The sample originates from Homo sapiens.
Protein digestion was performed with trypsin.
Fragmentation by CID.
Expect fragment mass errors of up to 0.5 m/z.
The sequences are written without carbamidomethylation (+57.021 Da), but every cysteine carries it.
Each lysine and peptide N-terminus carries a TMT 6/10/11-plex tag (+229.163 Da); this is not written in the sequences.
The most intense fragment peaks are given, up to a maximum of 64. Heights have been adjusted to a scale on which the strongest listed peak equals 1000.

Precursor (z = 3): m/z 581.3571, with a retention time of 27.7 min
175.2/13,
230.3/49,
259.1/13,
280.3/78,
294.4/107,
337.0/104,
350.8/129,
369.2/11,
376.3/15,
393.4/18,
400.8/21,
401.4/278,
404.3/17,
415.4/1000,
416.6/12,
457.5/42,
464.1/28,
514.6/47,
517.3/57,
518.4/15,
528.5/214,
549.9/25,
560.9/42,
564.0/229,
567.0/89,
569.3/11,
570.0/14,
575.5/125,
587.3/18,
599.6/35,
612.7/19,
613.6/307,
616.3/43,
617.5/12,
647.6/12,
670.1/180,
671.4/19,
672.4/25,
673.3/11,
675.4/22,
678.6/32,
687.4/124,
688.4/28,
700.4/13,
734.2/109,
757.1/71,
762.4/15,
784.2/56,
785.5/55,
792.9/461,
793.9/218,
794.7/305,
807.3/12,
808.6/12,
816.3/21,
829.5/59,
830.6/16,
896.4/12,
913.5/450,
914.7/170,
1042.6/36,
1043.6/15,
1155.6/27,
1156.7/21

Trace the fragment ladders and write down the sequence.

The precursor appears at m/z 581.3571 with charge 3+; its neutral mass is 1741.049 Da.

y series | from C-terminus | start H2O + H+ (19.018):
y? 517.3: +498.3 = an unassigned stretch
y? 616.3: +99.0 = V
y? 687.4: +71.1 = A
y? 816.3: +128.9 = E
y? 913.5: +97.2 = P
y? 1042.6: +129.1 = E
y? 1155.6: +113.0 = L/I
From the last y ion to the whole peptide (MH+): 586.5 = K(+229.16) with the terminal +229.16

What the steps support is KLEPEAV[498.3]; they leave the rest open. I and L are not distinguished.

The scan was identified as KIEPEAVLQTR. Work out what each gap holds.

LQTR accounts for the 498.3 gap (calc. 498.291).
Whole peptide: calculated 1741.050 Da, measured 1741.049.

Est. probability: 99%
Ion assignments:
* 294.4 = b1++
* 350.8 = b2++
* 415.4 = b3++
* 457.5 = y8++
* 464.1 = b4++
* 517.3 = y4
* 518.4 = y4 isotope
* 528.5 = b5++
* 564.0 = b6++
* 575.5 = precursor-H2O+++
* 613.6 = b7++
* 616.3 = y5
* 617.5 = y5 isotope
* 670.1 = b8++
* 672.4 = a2
* 687.4 = y6
* 688.4 = y6 isotope
* 734.2 = b9++
* 816.3 = y7
* 829.5 = b3
* 830.6 = b3 isotope
* 913.5 = y8
* 914.7 = y8 isotope
* 1042.6 = y9
* 1043.6 = y9 isotope
* 1155.6 = y10
* 1156.7 = y10 isotope